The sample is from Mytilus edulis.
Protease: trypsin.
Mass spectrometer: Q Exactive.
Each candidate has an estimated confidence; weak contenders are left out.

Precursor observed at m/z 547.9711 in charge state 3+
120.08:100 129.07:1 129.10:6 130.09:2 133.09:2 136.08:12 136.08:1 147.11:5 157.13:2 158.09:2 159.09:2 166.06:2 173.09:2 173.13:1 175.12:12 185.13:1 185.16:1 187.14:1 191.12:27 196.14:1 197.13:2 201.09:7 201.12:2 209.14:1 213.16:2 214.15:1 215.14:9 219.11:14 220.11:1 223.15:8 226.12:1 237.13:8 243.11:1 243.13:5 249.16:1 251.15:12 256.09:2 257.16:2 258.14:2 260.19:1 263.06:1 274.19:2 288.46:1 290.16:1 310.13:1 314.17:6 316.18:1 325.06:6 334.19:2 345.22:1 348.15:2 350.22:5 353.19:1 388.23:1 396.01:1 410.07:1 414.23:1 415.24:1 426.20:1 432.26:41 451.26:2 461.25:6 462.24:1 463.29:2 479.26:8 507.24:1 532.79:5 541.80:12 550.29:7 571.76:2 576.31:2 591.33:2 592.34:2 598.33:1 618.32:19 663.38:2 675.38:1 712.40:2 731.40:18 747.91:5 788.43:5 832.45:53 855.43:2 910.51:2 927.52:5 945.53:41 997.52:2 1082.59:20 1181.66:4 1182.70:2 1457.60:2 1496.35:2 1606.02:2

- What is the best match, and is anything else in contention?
  FAEIVHLTLADGTVR
Assignment confidence: 0.99

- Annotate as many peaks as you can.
  m/z 120.08: F immonium
m/z 157.13: int. LA-CO
m/z 158.09: y1-NH3
m/z 173.09: int. AE-CO
m/z 173.13: int. TV-CO
m/z 175.12: y1
m/z 185.13: int. LA
m/z 185.16: int. IV-CO
m/z 187.14: int. LT-CO
m/z 191.12: a2
m/z 197.13: int. LT-H2O
m/z 201.09: int. AE
m/z 201.12: int. TV
m/z 209.14: int. VH-CO
m/z 213.16: int. IV
m/z 215.14: int. LT
m/z 219.11: b2
m/z 223.15: int. HL-CO
m/z 237.13: int. VH
m/z 243.13: int. EI
m/z 251.15: int. HL
m/z 257.16: y2-NH3
m/z 258.14: int. GTV
m/z 274.19: y2
m/z 314.17: int. AEI
m/z 348.15: b3
m/z 350.22: int. IVH
m/z 432.26: y4
m/z 451.26: int. VHLT
m/z 479.26: int. EIVH
m/z 532.79: y10-H2O++
m/z 541.80: y10++
m/z 591.33: y11++
m/z 618.32: y6
m/z 712.40: y13++
m/z 731.40: y7
m/z 747.91: y14++
m/z 832.45: y8
m/z 927.52: y9-H2O
m/z 945.53: y9
m/z 1082.59: y10
m/z 1181.66: y11

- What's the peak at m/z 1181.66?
  Identity of m/z 1181.66: y11 - the last 11 residues (VHLTLADGTVR), charge 1+.